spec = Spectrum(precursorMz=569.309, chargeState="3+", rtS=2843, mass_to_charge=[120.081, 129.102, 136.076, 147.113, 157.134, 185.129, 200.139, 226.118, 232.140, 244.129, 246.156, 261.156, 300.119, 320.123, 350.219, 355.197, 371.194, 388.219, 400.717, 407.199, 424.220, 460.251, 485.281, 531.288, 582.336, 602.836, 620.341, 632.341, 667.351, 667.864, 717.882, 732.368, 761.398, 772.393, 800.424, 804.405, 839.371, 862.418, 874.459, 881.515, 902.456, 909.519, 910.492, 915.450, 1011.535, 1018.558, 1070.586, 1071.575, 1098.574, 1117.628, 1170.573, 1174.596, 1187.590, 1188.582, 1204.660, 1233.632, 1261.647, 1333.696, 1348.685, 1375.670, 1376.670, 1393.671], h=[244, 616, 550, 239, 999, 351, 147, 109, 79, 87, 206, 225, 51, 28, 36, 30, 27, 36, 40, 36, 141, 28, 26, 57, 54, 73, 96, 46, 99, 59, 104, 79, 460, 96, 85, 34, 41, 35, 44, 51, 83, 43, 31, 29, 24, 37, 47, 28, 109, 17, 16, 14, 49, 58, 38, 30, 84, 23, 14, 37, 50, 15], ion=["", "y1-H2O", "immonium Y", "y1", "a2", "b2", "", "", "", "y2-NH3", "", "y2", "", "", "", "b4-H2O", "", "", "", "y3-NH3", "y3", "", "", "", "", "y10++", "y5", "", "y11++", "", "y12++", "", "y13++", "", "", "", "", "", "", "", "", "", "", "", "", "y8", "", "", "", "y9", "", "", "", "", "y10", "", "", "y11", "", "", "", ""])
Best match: ALSTESVERLPVYNK [confident]
Mods: none | Chemical formula: C75H124N20O25 | Theoretical neutral mass: 1704.9046 Da | Cleavages seen: 10 of 14 | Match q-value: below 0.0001 | Species: Mus musculus | Measured neutral mass: 1704.905 Da | Residues the ladder does not order: A1-L2, E8-L10, P11-V12

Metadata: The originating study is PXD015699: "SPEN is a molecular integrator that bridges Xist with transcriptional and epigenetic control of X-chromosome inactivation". Sample from Mus musculus. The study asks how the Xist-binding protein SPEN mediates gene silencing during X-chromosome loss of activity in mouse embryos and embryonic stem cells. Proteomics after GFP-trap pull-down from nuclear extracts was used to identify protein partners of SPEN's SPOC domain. Experimental condition: material: nuclear extract; extract: GFP-trap immunoprecipitate. enzyme=trypsin. Tandem mass spectra were obtained on Q Exactive HF-X by means of HCD fragmentation.